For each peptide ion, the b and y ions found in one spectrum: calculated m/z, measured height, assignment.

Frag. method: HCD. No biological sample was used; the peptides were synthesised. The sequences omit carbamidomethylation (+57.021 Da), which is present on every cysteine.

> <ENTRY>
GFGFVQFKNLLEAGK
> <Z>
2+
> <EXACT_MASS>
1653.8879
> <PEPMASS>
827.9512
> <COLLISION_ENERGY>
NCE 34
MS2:
1451.7682;0.08 <b13>
1450.8053;0.07 <y13>
1393.7838;0.02 <y12>
1380.7311;0.07 <b12>
1251.6885;0.10 <b11>
1246.7155;0.38 <y11>
1147.6470;0.63 <y10>
1138.6044;0.16 <b10>
1025.5204;0.12 <b9>
1019.5884;0.79 <y9>
911.4774;0.02 <b8>
872.5200;0.52 <y8>
799.4405;0.07 <y14++>
783.3824;0.10 <b7>
744.4250;0.54 <y7>
725.9062;0.31 <y13++>
697.3956;0.16 <y12++>
636.3140;0.09 <b6>
630.3821;0.21 <y6>
626.3478;0.01 <b11++>
623.8613;0.27 <y11++>
574.3271;0.09 <y10++>
569.8058;0.02 <b10++>
517.2980;0.32 <y5>
510.2979;0.05 <y9++>
508.2554;0.22 <b5>
409.1870;0.48 <b4>
404.2140;0.52 <y4>
275.1714;1.00 <y3>
262.1186;0.94 <b3>
205.0972;0.55 <b2>
204.1343;0.82 <y2>
147.1128;0.30 <y1>
$$$$

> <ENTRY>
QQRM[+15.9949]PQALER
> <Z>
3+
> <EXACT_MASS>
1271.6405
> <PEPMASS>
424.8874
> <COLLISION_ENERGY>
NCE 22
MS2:
713.3940;0.12 <y6>
616.3413;0.08 <y5>
572.7982;0.12 <y9++>
508.7689;0.36 <y8++>
488.2827;1.00 <y4>
428.7083;0.04 <b7++>
417.2456;0.52 <y3>
393.1898;0.08 <b6++>
357.2007;0.20 <y6++>
329.1605;0.72 <b5++>
304.1616;0.12 <y2>
175.1190;0.08 <y1>
$$$$

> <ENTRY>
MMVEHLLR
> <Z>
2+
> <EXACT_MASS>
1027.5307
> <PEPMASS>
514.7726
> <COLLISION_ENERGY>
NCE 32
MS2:
897.4975;0.40 <y7>
766.4570;1.00 <y6>
741.3422;0.02 <b6>
667.3886;0.67 <y5>
628.2582;0.03 <b5>
538.3460;0.50 <y4>
491.1992;0.02 <b4>
449.2524;0.29 <y7++>
401.2871;0.16 <y3>
383.7321;0.33 <y6++>
362.1566;0.07 <b3>
334.1979;0.07 <y5++>
288.2030;0.14 <y2>
269.6766;0.15 <y4++>
263.0883;0.52 <b2>
175.1190;0.39 <y1>
$$$$

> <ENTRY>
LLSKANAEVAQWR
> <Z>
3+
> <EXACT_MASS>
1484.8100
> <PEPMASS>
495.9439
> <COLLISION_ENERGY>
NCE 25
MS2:
1044.5221;0.07 <y9>
973.4850;0.04 <y8>
926.5306;0.04 <b9>
859.4421;0.03 <y7>
827.4622;0.30 <b8>
788.4050;0.08 <y6>
698.4196;0.09 <b7>
686.8702;0.34 <y12++>
659.3624;0.42 <y5>
630.3282;1.00 <y11++>
627.3824;0.02 <b6>
586.8122;0.04 <y10++>
560.2939;0.62 <y4>
489.2568;0.22 <y3>
463.7689;0.04 <b9++>
414.2347;0.12 <b8++>
361.1983;0.10 <y2>
349.7134;0.02 <b7++>
330.1848;0.05 <y5++>
280.6506;0.05 <y4++>
245.1321;0.01 <y3++>
227.1754;0.18 <b2>
175.1190;0.03 <y1>
$$$$

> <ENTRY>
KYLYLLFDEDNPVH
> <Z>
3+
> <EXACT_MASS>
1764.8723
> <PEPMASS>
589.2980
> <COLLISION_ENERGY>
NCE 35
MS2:
1085.4899;0.01 <y9>
1056.5764;0.02 <b8>
972.4058;0.17 <y8>
941.5495;0.03 <b7>
825.3373;0.36 <y7>
794.4811;0.37 <b6>
710.3104;0.14 <y6>
681.3970;0.55 <b5>
581.2678;0.18 <y5>
568.3130;0.20 <b4>
486.7065;0.04 <y8++>
466.2408;0.13 <y4>
405.2496;0.11 <b3>
352.1979;0.39 <y3>
292.1656;0.03 <b2>
255.1452;0.05 <y2>
156.0768;1.00 <y1>
$$$$

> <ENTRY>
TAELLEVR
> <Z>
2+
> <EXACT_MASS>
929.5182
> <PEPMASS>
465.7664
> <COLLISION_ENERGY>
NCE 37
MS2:
829.4778;0.17 <y7>
758.4407;0.84 <y6>
629.3981;0.73 <y5>
516.3140;0.64 <y4>
415.2187;0.02 <b4>
403.2299;0.35 <y3>
302.1347;0.25 <b3>
274.1874;0.93 <y2>
258.6606;0.02 <y4++>
175.1190;0.42 <y1>
173.0921;1.00 <b2>
$$$$

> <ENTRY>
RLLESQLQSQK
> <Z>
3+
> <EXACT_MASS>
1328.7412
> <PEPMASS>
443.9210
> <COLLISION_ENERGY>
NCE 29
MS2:
840.4938;0.09 <b7>
818.4366;0.05 <y7>
731.4046;0.06 <y6>
727.4097;0.89 <b6>
603.3461;0.67 <y5>
599.3511;0.39 <b5>
512.3191;1.00 <b4>
490.2620;0.53 <y4>
474.2433;0.06 <y8++>
383.2765;0.58 <b3>
362.2034;0.48 <y3>
302.1767;0.07 <y5++>
275.1714;0.07 <y2>
270.1924;0.21 <b2>
147.1128;0.34 <y1>
$$$$

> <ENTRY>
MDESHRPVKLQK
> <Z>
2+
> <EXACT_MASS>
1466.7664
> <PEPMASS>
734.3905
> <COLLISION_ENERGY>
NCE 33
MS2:
1321.6681;0.07 <b11>
1221.7062;0.04 <y10>
1193.6095;0.38 <b10>
1092.6637;0.06 <y9>
1080.5255;0.48 <b9>
1005.6316;0.10 <y8>
952.4305;0.21 <b8>
868.5727;0.16 <y7>
756.3093;0.45 <b6>
712.4716;0.24 <y6>
668.8702;0.12 <y11++>
661.3377;1.00 <b11++>
611.3568;0.74 <y10++>
600.2083;0.09 <b5>
597.3084;0.29 <b10++>
546.8354;0.31 <y9++>
540.7664;0.27 <b9++>
516.3504;0.14 <y4>
503.3195;0.10 <y8++>
463.1493;0.03 <b4>
388.2554;0.41 <y3>
376.1173;0.08 <b3>
275.1714;0.44 <y2>
247.0747;0.17 <b2>
147.1128;0.19 <y1>
$$$$

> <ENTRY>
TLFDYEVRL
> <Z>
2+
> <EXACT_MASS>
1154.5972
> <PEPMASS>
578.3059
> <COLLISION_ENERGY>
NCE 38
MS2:
1054.5568;0.02 <y8>
941.4727;1.00 <y7>
794.4043;0.49 <y6>
679.3774;0.73 <y5>
516.3140;0.11 <y4>
387.2714;0.35 <y3>
288.2030;0.07 <y2>
215.1390;0.35 <b2>
132.1019;0.04 <y1>
$$$$

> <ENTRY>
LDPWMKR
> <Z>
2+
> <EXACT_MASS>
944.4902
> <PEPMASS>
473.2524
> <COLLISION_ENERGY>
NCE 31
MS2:
832.4134;0.03 <y6>
717.3865;0.32 <y5>
620.3337;0.19 <y4>
434.2544;0.16 <y3>
416.7104;0.07 <y6++>
359.1969;1.00 <y5++>
310.6705;0.03 <y4++>
303.2139;0.02 <y2>
229.1183;0.08 <b2>
175.1190;0.07 <y1>
$$$$

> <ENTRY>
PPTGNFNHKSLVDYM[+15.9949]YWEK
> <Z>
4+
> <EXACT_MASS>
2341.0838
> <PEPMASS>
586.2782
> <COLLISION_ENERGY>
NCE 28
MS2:
1050.4237;0.15 <y7>
935.3968;0.19 <y6>
865.3951;0.15 <b8>
859.4037;0.25 <b15++>
785.8860;0.59 <b14++>
749.0176;0.18 <y18+++>
728.3362;0.24 <b7>
704.3544;0.77 <b13++>
646.8409;0.35 <b12++>
625.2980;1.00 <y4>
597.3067;0.16 <b11++>
573.2716;0.14 <b15+++>
540.7647;0.15 <b10++>
524.2598;0.24 <b14+++>
497.2487;0.09 <b9++>
469.9054;0.30 <b13+++>
468.2020;0.27 <y6++>
462.2347;0.40 <y3>
431.5630;0.07 <b12+++>
398.5403;0.04 <b11+++>
276.1554;0.25 <y2>
147.1128;0.31 <y1>
$$$$

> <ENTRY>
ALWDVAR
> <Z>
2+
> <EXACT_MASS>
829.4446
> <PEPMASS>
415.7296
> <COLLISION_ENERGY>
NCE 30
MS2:
759.4148;0.03 <y6>
646.3307;1.00 <y5>
460.2514;0.47 <y4>
345.2245;0.35 <y3>
323.6690;0.02 <y5++>
246.1561;0.06 <y2>
185.1284;0.11 <b2>
175.1190;0.11 <y1>
$$$$

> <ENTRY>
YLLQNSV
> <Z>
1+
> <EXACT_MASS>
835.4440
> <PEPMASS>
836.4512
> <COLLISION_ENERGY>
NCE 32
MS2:
632.3402;0.04 <b5>
560.3038;0.37 <y5>
518.2973;0.05 <b4>
447.2198;0.10 <y4>
390.2387;0.19 <b3>
319.1612;0.06 <y3>
277.1547;1.00 <b2>
205.1183;0.10 <y2>
$$$$